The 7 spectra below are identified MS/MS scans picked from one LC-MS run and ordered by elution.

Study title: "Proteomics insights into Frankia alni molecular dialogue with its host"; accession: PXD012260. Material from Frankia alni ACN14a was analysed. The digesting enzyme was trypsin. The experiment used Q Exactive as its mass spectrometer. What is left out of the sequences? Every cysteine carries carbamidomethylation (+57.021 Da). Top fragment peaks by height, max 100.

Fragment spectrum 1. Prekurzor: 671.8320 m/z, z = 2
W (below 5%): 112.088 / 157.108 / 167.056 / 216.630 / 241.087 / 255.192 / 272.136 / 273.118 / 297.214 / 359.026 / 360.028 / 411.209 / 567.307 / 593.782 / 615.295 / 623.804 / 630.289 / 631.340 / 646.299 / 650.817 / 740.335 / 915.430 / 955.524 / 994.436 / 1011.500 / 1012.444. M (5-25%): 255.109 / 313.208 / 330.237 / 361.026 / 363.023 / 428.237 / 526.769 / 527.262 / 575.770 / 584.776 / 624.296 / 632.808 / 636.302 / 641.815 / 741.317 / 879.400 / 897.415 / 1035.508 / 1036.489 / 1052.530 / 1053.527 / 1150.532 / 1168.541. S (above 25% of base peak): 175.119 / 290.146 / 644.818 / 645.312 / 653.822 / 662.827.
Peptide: RRDERPGADDR - 0.99
Precursor mass error: -0.2 ppm
Share of listed intensity explained: 50%
Assignments:
| m/z | ion |
|---|---|
| 175.119 | y1 |
| 290.146 | y2 |
| 630.289 | y6 |
| 915.430 | y8 |
| 593.782 | y10 2+ |
| 313.208 | b2 |
| 428.237 | b3 |
| 1053.527 | b9 |
| 527.262 | b9 2+ |
| 1168.541 | b10 |
| 584.776 | b10 2+ |
| 157.108 | y1-H2O |
| 272.136 | y2-H2O |
| 273.118 | y2-NH3 |
| 897.415 | y8-H2O |
| 1012.444 | y9-H2O |
| 411.209 | b3-NH3 |
| 1035.508 | b9-H2O |
| 1036.489 | b9-NH3 |
| 1150.532 | b10-H2O |
| 575.770 | b10-H2O 2+ |
| 662.827 | prec-H2O 2+ |
| 112.088 | immonium R-NH3 |

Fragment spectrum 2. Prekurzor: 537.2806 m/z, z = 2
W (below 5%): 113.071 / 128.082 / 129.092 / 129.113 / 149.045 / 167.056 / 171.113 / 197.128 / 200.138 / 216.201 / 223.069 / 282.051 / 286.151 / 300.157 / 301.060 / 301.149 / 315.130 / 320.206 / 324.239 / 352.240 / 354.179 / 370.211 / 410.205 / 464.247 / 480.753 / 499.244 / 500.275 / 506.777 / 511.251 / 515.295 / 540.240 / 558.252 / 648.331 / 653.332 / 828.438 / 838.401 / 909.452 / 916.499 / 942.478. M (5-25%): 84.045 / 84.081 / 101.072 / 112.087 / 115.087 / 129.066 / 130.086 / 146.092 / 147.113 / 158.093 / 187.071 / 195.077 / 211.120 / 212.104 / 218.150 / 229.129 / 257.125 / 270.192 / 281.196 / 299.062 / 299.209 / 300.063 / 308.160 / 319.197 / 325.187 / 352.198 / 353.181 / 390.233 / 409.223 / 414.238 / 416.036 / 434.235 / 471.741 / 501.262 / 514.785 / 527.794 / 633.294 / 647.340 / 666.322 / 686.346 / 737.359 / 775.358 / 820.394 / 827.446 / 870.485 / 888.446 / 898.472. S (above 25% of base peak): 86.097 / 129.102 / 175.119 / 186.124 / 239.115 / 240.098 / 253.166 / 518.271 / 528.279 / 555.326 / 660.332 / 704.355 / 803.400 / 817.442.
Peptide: QQIGEQATAK - 0.99
Precursor mass error: -4.3 ppm
Share of listed intensity explained: 52%
Assignments:
| m/z | ion |
|---|---|
| 147.113 | y1 |
| 218.150 | y2 |
| 319.197 | y3 |
| 390.233 | y4 |
| 647.340 | y6 |
| 704.355 | y7 |
| 817.442 | y8 |
| 409.223 | y8 2+ |
| 257.125 | b2 |
| 370.211 | b3 |
| 129.102 | y1-H2O |
| 130.086 | y1-NH3 |
| 200.138 | y2-H2O |
| 500.275 | y5-H2O |
| 501.262 | y5-NH3 |
| 686.346 | y7-H2O |
| 464.247 | y9-H2O 2+ |
| 239.115 | b2-H2O |
| 240.098 | b2-NH3 |
| 352.198 | b3-H2O |
| 353.181 | b3-NH3 |
| 410.205 | b4-NH3 |
| 666.322 | b6-H2O |
| 737.359 | b7-H2O |
| 838.401 | b8-H2O |
| 909.452 | b9-H2O |
| 101.072 | a1 |
| 229.129 | a2 |
| 528.279 | prec-H2O 2+ |
| 171.113 | int IG |
| 187.071 | int GE |
| 300.157 | int IGE |
| 301.149 | int QAT |
| 315.130 | int GEQ |
| 84.045 | immonium E-H2O |
| 84.081 | immonium K-NH3 |
| 86.097 | immonium L/I |
Likely interfering peptide: GKLDPEASTR (2+), giving y1 175.119, b2 186.124, b3 299.209, b4 414.238, y4 434.235, y6 660.332, y7 775.358, y8 888.446

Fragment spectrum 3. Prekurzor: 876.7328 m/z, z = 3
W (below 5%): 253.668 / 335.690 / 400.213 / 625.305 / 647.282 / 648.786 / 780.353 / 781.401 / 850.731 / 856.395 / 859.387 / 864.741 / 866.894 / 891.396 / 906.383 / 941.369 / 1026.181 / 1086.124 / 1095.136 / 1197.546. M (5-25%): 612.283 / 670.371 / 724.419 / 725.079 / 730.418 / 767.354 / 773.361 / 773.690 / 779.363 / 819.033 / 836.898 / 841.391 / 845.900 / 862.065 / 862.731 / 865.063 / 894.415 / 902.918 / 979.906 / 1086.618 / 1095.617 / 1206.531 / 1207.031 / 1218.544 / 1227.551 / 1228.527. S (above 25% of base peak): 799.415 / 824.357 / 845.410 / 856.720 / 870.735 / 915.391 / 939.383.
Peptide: YEYRPDDGGRSPYGTDEPGGQRR - 0.90
Precursor mass error: +0.6 ppm
Share of listed intensity explained: 58%
Assignments:
| m/z | ion |
|---|---|
| 670.371 | y6 |
| 335.690 | y6 2+ |
| 799.415 | y7 |
| 400.213 | y7 2+ |
| 845.410 | y16 2+ |
| 902.918 | y17 2+ |
| 779.363 | y21 3+ |
| 612.283 | b4 |
| 824.357 | b6 |
| 939.383 | b7 |
| 648.786 | b11 2+ |
| 915.391 | b16 2+ |
| 979.906 | b17 2+ |
| 1227.551 | b22 2+ |
| 781.401 | y7-H2O |
| 1218.544 | y11-NH3 |
| 836.898 | y16-NH3 2+ |
| 894.415 | y17-NH3 2+ |
| 906.383 | b16-H2O 2+ |
| 870.735 | prec-H2O 3+ |

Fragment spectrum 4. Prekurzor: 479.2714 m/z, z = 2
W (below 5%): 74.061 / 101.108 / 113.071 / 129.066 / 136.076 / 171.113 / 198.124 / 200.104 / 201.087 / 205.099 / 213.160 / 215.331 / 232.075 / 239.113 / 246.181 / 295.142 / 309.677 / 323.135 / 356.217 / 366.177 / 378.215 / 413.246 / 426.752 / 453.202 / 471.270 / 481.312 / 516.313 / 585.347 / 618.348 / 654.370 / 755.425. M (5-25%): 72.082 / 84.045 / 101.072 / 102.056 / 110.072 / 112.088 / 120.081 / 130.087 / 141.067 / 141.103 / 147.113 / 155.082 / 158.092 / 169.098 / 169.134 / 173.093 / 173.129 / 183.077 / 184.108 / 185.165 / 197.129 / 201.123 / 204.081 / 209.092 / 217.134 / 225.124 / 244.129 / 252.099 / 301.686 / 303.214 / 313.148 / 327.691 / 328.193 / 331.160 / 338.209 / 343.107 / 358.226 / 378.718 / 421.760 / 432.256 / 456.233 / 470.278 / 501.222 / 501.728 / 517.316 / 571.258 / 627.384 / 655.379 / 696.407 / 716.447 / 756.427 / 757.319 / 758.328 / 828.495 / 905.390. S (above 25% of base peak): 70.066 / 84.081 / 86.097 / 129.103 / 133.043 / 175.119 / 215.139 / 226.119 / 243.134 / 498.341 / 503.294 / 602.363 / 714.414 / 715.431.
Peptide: DKSEPLLR - 0.99
Precursor mass error: -0.9 ppm
Share of listed intensity explained: 34%
Assignments:
| m/z | ion |
|---|---|
| 175.119 | y1 |
| 498.341 | y4 |
| 627.384 | y5 |
| 714.414 | y6 |
| 421.760 | y7 2+ |
| 244.129 | b2 |
| 331.160 | b3 |
| 158.092 | y1-NH3 |
| 481.312 | y4-NH3 |
| 696.407 | y6-H2O |
| 413.246 | y7-NH3 2+ |
| 226.119 | b2-H2O |
| 313.148 | b3-H2O |
| 70.066 | immonium P |
| 84.045 | immonium E-H2O |
| 84.081 | immonium K-NH3 |
| 86.097 | immonium L/I |
| 101.108 | immonium K |
| 102.056 | immonium E |
| 112.088 | immonium R-NH3 |

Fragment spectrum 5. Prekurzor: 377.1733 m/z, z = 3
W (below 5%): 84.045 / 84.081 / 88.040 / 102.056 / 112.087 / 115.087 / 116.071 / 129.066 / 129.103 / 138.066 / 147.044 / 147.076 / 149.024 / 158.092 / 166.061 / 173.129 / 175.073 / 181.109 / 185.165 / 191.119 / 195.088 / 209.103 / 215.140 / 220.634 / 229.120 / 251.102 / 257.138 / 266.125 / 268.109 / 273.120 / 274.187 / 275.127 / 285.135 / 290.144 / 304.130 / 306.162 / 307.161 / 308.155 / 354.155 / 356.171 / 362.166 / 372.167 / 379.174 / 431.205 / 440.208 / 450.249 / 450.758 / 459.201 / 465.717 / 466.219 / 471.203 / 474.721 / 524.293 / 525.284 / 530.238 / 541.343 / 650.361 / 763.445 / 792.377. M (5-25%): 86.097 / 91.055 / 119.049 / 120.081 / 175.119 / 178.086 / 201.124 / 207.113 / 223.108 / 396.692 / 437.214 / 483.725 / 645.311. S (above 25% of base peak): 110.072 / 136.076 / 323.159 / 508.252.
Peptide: YSSFHAFDR - 0.99
Precursor mass error: -0.7 ppm
Share of listed intensity explained: 75%
Assignments:
| m/z | ion |
|---|---|
| 175.119 | y1 |
| 290.144 | y2 |
| 437.214 | y3 |
| 508.252 | y4 |
| 645.311 | y5 |
| 323.159 | y5 2+ |
| 792.377 | y6 |
| 396.692 | y6 2+ |
| 440.208 | y7 2+ |
| 483.725 | y8 2+ |
| 251.102 | b2 |
| 158.092 | y1-NH3 |
| 273.120 | y2-NH3 |
| 431.205 | y7-H2O 2+ |
| 474.721 | y8-H2O 2+ |
| 223.108 | a2 |
| 147.076 | int SS-CO |
| 175.073 | int SS |
| 181.109 | int HA-CO |
| 209.103 | int HA |
| 257.138 | int FH-CO |
| 285.135 | int FH |
| 354.155 | int SFH-H2O |
| 356.171 | int FHA |
| 372.167 | int SFH |
| 459.201 | int SSFH |
| 88.040 | immonium D |
| 110.072 | immonium H |
| 112.087 | immonium R-NH3 |
| 120.081 | immonium F |
| 136.076 | immonium Y |

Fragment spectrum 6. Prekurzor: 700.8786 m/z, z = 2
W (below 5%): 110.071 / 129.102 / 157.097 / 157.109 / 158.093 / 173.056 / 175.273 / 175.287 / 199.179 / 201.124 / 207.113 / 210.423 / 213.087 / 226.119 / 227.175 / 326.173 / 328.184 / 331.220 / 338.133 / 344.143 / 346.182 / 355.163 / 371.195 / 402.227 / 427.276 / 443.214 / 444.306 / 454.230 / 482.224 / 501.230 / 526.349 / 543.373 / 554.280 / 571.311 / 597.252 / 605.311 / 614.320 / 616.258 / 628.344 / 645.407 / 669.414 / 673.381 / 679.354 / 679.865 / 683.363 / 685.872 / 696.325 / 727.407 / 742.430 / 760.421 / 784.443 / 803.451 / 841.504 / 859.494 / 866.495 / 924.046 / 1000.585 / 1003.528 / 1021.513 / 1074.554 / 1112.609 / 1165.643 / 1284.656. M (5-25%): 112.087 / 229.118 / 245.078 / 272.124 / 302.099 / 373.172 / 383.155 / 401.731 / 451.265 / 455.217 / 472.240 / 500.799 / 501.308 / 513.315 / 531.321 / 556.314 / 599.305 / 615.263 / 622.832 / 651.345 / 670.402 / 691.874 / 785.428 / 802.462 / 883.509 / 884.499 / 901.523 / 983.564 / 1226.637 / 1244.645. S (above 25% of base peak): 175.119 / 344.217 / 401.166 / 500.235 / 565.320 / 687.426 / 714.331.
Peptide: VGDEVVDGSVLRR - 0.99
Precursor mass error: +0.5 ppm
Share of listed intensity explained: 85%
Assignments:
| m/z | ion |
|---|---|
| 175.119 | y1 |
| 331.220 | y2 |
| 444.306 | y3 |
| 543.373 | y4 |
| 687.426 | y6 |
| 344.217 | y6 2+ |
| 401.731 | y7 2+ |
| 901.523 | y8 |
| 451.265 | y8 2+ |
| 1000.585 | y9 |
| 500.799 | y9 2+ |
| 565.320 | y10 2+ |
| 622.832 | y11 2+ |
| 651.345 | y12 2+ |
| 157.097 | b2 |
| 272.124 | b3 |
| 401.166 | b4 |
| 500.235 | b5 |
| 599.305 | b6 |
| 714.331 | b7 |
| 1226.637 | b12 |
| 157.109 | y1-H2O |
| 158.093 | y1-NH3 |
| 427.276 | y3-NH3 |
| 526.349 | y4-NH3 |
| 669.414 | y6-H2O |
| 670.402 | y6-NH3 |
| 784.443 | y7-H2O |
| 785.428 | y7-NH3 |
| 883.509 | y8-H2O |
| 884.499 | y8-NH3 |
| 983.564 | y9-NH3 |
| 1112.609 | y10-NH3 |
| 556.314 | y10-H2O 2+ |
| 614.320 | y11-NH3 2+ |
| 1284.656 | y12-NH3 |
| 383.155 | b4-H2O |
| 482.224 | b5-H2O |
| 696.325 | b7-H2O |
| 605.311 | b12-NH3 2+ |
| 129.102 | a2 |
| 373.172 | a4 |
| 472.240 | a5 |
| 571.311 | a6 |
| 691.874 | prec-H2O 2+ |
| 173.056 | int GD |
| 201.124 | int EV-CO |
| 229.118 | int EV |
| 245.078 | int DE |
| 302.099 | int GDE |
| 328.184 | int EVV |
| 344.143 | int DEV |
| 371.195 | int VVDG |
| 443.214 | int DEVV |
| 112.087 | immonium R-NH3 |

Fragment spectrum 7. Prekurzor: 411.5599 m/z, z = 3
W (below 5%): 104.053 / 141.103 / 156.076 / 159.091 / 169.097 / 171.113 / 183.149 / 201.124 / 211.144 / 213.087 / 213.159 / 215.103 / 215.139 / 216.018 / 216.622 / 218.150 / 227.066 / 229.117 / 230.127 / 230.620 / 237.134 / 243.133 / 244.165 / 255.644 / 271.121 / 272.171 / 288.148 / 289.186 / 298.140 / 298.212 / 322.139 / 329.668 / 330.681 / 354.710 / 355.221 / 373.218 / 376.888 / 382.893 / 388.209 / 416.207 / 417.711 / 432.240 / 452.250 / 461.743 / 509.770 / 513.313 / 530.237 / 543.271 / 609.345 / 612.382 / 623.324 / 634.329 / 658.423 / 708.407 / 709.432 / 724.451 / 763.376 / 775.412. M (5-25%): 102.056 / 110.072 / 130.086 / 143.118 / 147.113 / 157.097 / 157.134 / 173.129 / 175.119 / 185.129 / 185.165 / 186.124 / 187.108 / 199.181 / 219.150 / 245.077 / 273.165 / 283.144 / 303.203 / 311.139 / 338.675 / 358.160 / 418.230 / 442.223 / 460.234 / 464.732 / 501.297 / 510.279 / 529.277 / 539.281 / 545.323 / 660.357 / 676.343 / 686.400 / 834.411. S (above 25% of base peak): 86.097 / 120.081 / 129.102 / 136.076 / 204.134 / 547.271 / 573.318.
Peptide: MRATLLEDVGK - 0.99
Precursor mass error: -1.3 ppm
Share of listed intensity explained: 46%
Assignments:
| m/z | ion |
|---|---|
| 147.113 | y1 |
| 204.134 | y2 |
| 303.203 | y3 |
| 418.230 | y4 |
| 547.271 | y5 |
| 660.357 | y6 |
| 330.681 | y6 2+ |
| 288.148 | b2 |
| 460.234 | b4 |
| 230.620 | b4 2+ |
| 573.318 | b5 |
| 686.400 | b6 |
| 129.102 | y1-H2O |
| 130.086 | y1-NH3 |
| 186.124 | y2-H2O |
| 187.108 | y2-NH3 |
| 271.121 | b2-NH3 |
| 442.223 | b4-H2O |
| 432.240 | a4 |
| 545.323 | a5 |
| 358.160 | int LED |
| 86.097 | immonium L/I |
| 102.056 | immonium E |
| 104.053 | immonium M |
Likely interfering peptide: FYFVHSYAAK (3+), giving y2 218.150, y3 289.186, b2 311.139, y4 452.250, y5 539.281, y6 676.343, y7 775.412